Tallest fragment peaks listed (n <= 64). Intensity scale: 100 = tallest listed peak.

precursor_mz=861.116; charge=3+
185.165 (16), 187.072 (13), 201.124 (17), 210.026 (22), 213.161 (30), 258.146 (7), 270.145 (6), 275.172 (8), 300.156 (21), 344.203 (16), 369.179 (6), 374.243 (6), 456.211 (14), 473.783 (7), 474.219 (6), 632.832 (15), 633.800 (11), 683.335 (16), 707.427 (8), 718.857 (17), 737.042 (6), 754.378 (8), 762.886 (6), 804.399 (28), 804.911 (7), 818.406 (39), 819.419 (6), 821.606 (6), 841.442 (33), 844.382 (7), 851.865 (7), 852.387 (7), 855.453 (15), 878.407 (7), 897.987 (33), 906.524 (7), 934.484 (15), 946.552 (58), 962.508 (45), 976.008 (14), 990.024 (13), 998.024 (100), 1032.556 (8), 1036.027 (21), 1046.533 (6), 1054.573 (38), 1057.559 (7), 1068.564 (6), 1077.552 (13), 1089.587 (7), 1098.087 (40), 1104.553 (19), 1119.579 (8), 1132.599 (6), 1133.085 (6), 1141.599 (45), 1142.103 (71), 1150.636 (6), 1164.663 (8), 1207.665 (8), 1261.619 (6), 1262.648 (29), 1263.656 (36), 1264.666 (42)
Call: not identified

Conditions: Proteins were digested with trypsin. For these measurements the instrument was Q Exactive.